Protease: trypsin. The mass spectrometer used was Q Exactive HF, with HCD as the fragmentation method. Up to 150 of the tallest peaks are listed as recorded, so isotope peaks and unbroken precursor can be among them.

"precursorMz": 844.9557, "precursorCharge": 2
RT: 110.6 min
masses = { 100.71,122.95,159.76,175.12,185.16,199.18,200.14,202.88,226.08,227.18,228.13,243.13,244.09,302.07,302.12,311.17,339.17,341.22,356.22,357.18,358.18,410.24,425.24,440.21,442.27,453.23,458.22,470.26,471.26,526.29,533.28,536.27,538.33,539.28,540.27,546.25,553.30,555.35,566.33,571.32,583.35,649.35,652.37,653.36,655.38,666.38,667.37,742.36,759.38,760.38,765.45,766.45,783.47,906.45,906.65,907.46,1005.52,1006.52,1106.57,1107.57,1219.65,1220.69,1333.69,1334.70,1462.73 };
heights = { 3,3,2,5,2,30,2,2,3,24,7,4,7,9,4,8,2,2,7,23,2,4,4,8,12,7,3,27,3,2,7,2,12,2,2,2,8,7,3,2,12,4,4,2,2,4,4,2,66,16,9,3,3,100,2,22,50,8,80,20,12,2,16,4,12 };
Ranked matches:
- ILENLTVFPENMLR (prob. 99%)
PTMs: none
Molecular formula: C76H125N19O22S
Cleavages seen: 9 of 13
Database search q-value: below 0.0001
Observed mass: 1687.897 Da
Fragment annotation: 175.12: y1 | 199.18: a2 | 200.14: int(NL-CO) | 226.08: int(EN-H2O) | 227.18: b2 | 228.13: int(NL) | 243.13: int(LE) | 244.09: int(EN) | 339.17: int(LEN-H2O) | 356.22: b3 | 357.18: int(LEN) | 442.27: a4 | 453.23: b4-NH3 | 458.22: int(ENLT) | 470.26: b4 | 471.26: b4+i | 533.28: y4 | 555.35: a5 | 566.33: b5-NH3 | 583.35: b5 | 666.38: b6-H2O | 667.37: b6-NH3 | 759.38: y6 | 760.38: y6+i | 765.45: b7-H2O | 766.45: b7-H2O+i | 906.45: y7 | 907.46: y7+i | 1005.52: y8 | 1006.52: y8+i | 1106.57: y9 | 1107.57: y9+i | 1219.65: y10 | 1333.69: y11 | 1334.70: y11+i | 1462.73: y12